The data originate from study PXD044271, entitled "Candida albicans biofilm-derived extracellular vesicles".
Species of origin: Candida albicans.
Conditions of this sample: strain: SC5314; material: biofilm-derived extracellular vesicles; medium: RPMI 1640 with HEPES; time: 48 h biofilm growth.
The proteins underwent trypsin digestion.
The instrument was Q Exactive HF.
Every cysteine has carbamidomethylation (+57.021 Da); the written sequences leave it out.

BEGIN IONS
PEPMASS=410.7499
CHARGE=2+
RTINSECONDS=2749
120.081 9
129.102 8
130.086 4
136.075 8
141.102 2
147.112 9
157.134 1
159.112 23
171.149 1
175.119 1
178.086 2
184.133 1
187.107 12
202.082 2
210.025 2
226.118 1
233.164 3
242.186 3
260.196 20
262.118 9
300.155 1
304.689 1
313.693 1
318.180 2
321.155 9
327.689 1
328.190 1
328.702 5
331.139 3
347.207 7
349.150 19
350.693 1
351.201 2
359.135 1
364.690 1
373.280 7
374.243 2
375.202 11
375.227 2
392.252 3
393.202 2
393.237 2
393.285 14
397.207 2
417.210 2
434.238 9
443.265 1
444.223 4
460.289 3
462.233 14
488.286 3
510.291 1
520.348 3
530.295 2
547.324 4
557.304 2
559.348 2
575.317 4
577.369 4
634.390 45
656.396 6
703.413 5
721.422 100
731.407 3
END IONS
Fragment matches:
y1+ +K	147.112
y2+ +L	260.196
y3+ +I	373.280
y4+ +F	520.348
y5+ +G	577.369
y6+ +G	634.390
y7+ +S	721.422
b2+ +VS	187.107
y1-H2O+	129.102
y1-NH3+	130.086
y2-H2O+	242.186
y7-H2O+	703.413
b3-H2O+	226.118
a2+	159.112
SGG internal	202.082
GGF internal	262.118
GFI internal	318.180
SGGF internal	349.150
FIL internal	374.243
GGFI internal	375.202
immonium F	120.081
Matches: {"VSGGFILK": 0.99}
Formula: C39H65N9O10 | Calculated monoisotopic mass: 819.4854 Da | Mass error: -0.2 ppm | Share of listed intensity explained: 68% | Bond coverage: 7 of 7 | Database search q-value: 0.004 | Species: Candida albicans